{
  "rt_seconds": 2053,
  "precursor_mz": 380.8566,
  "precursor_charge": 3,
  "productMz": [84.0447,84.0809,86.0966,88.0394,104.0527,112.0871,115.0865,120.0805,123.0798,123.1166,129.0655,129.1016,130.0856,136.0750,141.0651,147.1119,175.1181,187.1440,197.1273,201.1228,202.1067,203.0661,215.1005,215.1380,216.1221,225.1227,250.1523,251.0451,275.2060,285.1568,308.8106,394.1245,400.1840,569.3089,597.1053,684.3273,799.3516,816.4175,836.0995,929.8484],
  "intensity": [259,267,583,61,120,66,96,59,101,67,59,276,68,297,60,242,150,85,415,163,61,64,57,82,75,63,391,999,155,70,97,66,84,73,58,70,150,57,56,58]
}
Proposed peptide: ELVDDYMKK (0.99)
Modifications: none | Molecular formula: C50H81N11O17S | Monoisotopic mass: 1139.5533 Da | Intensity explained: 48% | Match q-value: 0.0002 | Protein: Putative Periplasmic chaperone Skp (NITMOv2_1689, A0A0K2GB62) | Location: 123-131 | Organism: Nitrospira moscoviensis | Measured neutral mass: 1139.548 Da | Order not shown by the fragments: E1-V3, Y6-M7
Ion assignments:
- 84.0447: E-H2O immonium
- 84.0809: K-NH3 immonium
- 86.0966: L/I immonium
- 88.0394: D immonium
- 104.0527: M immonium
- 129.1016: y1-H2O
- 130.0856: y1-NH3
- 136.0750: Y immonium
- 147.1119: y1
- 215.1380: a2
- 225.1227: b2-H2O
- 275.2060: y2
- 285.1568: y4^2
- 394.1245: internal DDY
- 400.1840: y6^2
- 569.3089: y4
- 684.3273: y5
- 799.3516: y6

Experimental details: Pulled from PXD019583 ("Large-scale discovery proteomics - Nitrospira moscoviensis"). The sample was taken from Nitrospira moscoviensis. Recorded for this sample: run type: fraction series; strain: M-1; genome: NZ_CP011801.1; material: cells; medium: NOB mineral salts medium with nitrite; setting: membrane bioreactor, steady state; extract: soluble protein fraction, high pH reversed-phase fractionated; fraction: high pH fraction 2. Digestion was done with trypsin. Instrument = Q Exactive.